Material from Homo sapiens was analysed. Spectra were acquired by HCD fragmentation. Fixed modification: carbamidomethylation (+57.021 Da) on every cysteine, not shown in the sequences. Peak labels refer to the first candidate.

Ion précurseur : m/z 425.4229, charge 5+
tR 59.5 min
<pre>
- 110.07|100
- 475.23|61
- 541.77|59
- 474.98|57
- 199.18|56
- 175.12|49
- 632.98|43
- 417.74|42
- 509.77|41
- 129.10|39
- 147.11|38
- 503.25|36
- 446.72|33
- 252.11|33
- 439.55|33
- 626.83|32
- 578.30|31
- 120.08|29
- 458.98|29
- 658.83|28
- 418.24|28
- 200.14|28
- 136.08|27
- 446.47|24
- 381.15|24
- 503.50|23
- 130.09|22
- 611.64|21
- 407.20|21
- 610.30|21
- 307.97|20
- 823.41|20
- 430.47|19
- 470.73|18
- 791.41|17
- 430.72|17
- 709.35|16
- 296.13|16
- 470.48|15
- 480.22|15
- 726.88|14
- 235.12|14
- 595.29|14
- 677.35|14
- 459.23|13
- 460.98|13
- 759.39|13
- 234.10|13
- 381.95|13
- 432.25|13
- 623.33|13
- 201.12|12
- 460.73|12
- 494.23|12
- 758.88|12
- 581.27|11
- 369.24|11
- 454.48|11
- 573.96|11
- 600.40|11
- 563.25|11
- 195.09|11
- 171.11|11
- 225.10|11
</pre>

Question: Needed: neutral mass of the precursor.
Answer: 2122.078 Da, from (m/z − 1.00728) × 5.

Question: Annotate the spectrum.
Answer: 175.12 y1 +R, 432.25 y4 +ASV, 541.77 y9²⁺, 610.30 y10²⁺ +H, 407.20 y10³⁺, 658.83 y11²⁺ +P, 439.55 y11³⁺, 709.35 y12²⁺ +T, 758.88 y13²⁺ +V, 823.41 y14²⁺ +E, 632.98 y17³⁺ +GGH, 509.77 y9-CH4SO²⁺, 578.30 y10-CH4SO²⁺, 626.83 y11-CH4SO²⁺, 726.88 y13-CH4SO²⁺, 791.41 y14-CH4SO²⁺, 199.18 a2, 252.11 int. GGH, 381.15 int. GGHE, 110.07 immonium H, 136.08 immonium Y, 759.39 y13²⁺ M+1

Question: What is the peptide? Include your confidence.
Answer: IIGGHEVTPHSRPYM(ox)ASVR
Est. probability: 99%

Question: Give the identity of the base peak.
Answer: m/z 110.07 = immonium H; the immonium ion of histidine.

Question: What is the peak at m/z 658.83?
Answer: mz=658.83; ion=y11²⁺; description=the last 11 residues (PHSRPYMASVR), charge 2+